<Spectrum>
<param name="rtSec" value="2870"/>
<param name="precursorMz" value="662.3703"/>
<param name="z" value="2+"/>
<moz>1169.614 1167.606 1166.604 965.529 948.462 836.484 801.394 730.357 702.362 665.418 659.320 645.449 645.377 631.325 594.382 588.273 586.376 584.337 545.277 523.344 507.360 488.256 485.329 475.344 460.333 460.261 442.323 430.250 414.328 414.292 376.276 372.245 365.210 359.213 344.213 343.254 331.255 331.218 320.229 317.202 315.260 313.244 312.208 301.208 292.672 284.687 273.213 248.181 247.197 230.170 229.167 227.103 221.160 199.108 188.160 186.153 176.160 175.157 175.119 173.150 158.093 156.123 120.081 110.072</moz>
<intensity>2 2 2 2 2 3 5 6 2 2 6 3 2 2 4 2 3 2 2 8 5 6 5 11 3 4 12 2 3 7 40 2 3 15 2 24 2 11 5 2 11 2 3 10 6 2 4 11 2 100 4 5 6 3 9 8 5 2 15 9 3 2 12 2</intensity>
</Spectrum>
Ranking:
- [TMT6plex]-EEGNAAFK[TMT6plex] (0.99)
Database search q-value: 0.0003 | Protein: Uncharacterized protein (EHUX00137_LOCUS48355, A0A7S3U333) | Position in protein: 36-43 | Observed mass: 1322.726 Da
Ions assigned: immonium F (120.081) | tag ion (230.170) | a1+ (331.218) | b1+ (359.213) | y1+ (376.276) | a2+ (460.261) | b2+ (488.256) | y2+ (523.344) | b3+ (545.277) | y3+ (594.382) | a4+ (631.325) | b4+ (659.320) | y4+ (665.418) | a5+ (702.362) | b5+ (730.357) | b6+ (801.394) | y6+ (836.484) | b7+ (948.462) | y7+ (965.529)

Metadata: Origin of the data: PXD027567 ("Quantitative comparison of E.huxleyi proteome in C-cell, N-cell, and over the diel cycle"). Organism of origin: Emiliania huxleyi. Digestion enzyme: trypsin. Instrument = Q Exactive HF; fragmentation = HCD.